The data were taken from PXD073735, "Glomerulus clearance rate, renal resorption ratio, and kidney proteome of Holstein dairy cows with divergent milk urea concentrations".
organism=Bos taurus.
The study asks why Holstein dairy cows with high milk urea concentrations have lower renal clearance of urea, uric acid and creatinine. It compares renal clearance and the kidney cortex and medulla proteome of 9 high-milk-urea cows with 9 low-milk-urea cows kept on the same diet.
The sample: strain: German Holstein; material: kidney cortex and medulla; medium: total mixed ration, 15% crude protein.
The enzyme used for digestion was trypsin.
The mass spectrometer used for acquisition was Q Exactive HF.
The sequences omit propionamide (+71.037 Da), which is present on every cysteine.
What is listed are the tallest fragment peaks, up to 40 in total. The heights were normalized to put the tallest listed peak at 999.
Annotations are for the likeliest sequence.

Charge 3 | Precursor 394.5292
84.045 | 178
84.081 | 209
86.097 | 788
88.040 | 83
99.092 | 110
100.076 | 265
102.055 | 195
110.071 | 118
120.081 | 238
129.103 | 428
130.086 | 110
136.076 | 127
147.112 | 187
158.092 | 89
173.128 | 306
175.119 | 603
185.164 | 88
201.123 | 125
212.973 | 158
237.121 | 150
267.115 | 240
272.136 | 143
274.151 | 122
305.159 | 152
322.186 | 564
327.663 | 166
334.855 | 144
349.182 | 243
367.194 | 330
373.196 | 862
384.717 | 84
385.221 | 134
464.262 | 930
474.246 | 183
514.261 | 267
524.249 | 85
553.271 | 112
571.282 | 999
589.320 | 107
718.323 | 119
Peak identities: 175.119 y1 | 322.186 y2 | 464.262 y4 | 272.136 b2 | 385.221 b3 | 514.261 b4 | 571.282 b5 | 718.323 b6 | 158.092 y1-NH3 | 305.159 y2-NH3 | 553.271 b5-H2O | 88.040 a1 | 373.196 precursor-CH4SO(3+) | 84.045 imm. E-H2O | 86.097 imm. L/I | 102.055 imm. E | 120.081 imm. F
Top candidate: DRLEGM[Oxidation]AAFR - 99%
Theoretical neutral mass: 1180.5659 Da | Share of listed intensity explained: 61% | Bonds covered: 7 of 9 | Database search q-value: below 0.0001 | Source protein: Enoyl-CoA hydratase domain-containing protein 2, mitochondrial (ECHDC2, Q2TBT3) | Position in protein: 277-286 | Species: Bos taurus | Neutral mass: 1180.566 Da